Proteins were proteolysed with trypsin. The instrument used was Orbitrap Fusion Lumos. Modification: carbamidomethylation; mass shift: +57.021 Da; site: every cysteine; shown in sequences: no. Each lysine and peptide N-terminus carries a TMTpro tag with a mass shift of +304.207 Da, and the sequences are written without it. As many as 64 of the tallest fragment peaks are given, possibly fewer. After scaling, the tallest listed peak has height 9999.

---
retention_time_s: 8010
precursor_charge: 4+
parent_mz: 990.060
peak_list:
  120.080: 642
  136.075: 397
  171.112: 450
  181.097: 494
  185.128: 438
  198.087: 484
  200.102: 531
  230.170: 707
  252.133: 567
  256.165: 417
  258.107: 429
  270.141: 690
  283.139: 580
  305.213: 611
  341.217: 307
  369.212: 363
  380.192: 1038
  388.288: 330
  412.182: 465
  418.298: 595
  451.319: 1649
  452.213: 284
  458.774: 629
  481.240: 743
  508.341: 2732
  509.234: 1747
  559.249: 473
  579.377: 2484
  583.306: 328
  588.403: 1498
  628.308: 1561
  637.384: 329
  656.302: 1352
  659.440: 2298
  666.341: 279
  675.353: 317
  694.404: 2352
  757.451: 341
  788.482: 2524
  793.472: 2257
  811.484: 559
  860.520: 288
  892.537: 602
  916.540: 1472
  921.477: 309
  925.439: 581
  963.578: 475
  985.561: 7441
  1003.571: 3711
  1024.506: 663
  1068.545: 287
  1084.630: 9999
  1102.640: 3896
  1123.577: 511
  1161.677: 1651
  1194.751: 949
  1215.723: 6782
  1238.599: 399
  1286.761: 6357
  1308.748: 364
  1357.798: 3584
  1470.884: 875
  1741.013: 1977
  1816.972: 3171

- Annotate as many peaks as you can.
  {"451.319": "y1 +K", "508.341": "y2 +G", "579.377": "y3 +A", "694.404": "y4 +D", "793.472": "y5 +V", "892.537": "y6 +V", "963.578": "y7 +A", "1161.677": "y9 +PT", "1308.748": "y10 +F", "1816.972": "y15", "418.298": "b1 +L", "588.403": "b3 +GL", "659.440": "b4 +A", "788.482": "b5 +E", "916.540": "b6 +Q", "1003.571": "b7 +S", "1102.640": "b8 +V", "1215.723": "b9 +L", "1286.761": "b10 +A", "1357.798": "b11 +A", "1470.884": "b12 +L", "1741.013": "b15 +AQA", "1084.630": "b8-H2O", "985.561": "precursor-H2O^4+", "171.112": "int. GL", "185.128": "int. LA", "200.102": "int. AQ", "252.133": "int. PPG", "256.165": "int. LAA", "258.107": "int. EQ", "283.139": "int. PGQ", "369.212": "int. PTAV", "380.192": "int. PPGQ", "412.182": "int. PGQE", "509.234": "int. PPGQE", "559.249": "int. PGQEF", "583.306": "int. PTAVVD", "656.302": "int. PPGQEF", "120.080": "imm F", "305.213": "intact tag"}

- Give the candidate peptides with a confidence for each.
  LGLAEQSVLAALAQAVSLTPPGQEFPTAVVDAGK (0.99)

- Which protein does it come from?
  DNA ligase (Lig1, Q3U4X8), residues 466 to 499.